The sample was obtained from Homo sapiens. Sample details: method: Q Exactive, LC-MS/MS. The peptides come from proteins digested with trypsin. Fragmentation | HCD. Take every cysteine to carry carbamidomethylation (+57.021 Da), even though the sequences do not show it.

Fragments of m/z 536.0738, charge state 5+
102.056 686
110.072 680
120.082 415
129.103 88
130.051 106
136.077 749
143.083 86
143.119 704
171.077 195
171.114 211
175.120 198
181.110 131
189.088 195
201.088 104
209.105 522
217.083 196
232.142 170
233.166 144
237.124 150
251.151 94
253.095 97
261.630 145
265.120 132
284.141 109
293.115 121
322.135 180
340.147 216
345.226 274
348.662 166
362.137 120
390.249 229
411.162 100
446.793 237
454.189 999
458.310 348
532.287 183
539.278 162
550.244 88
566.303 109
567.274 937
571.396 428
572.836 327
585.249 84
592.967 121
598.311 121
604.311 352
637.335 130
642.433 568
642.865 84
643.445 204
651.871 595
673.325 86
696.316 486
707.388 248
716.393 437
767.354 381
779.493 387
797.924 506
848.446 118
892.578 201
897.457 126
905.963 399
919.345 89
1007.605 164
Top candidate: HAMNLEAVN(+0.98)TYEGTHDIHALILGR (firm, 99%)
Molecular formula: C116H182N34O37S
Theoretical neutral mass: 2675.3126 Da
Mass error: +7.5 ppm
Intensity explained: 88%
Assignments:
b4+ 454.189
b5+ 567.274
immonium Y 136.077
internal AV-CO 143.119
immonium E 102.056
immonium H 110.072
y12++ 651.871
y6+ 642.433
b2+ 209.105
y14++ 797.924
b6+ 696.316
y13++ 716.393
y5+ 571.396
y16++ 905.963
y7+ 779.493
b7+ 767.354
y16+++ 604.311
y4+ 458.310
y10++ 572.836
y3+ 345.226
y13-H2O++ 707.388
y8++ 446.793
y7++ 390.249
b3+ 340.147
internal AV 171.114
y8+ 892.578
y1+ 175.120
internal N(+0.98)T 217.083
internal N(+0.98)T-CO 189.088
y14+++ 532.287
b3-H2O+ 322.135
y2+ 232.142
b6++ 348.662
y9+ 1007.605
a5+ 539.278
internal TY-CO 237.124
internal TY 265.120
a2+ 181.110
y17+++ 637.335
y16-NH3++ 897.457
internal YE 293.115
y15++ 848.446
b5++ 284.141
internal EA 201.088
internal GTHD 411.162
internal HD 253.095
internal IH 251.151
b5-NH3+ 550.244
y12-H2O++ 642.865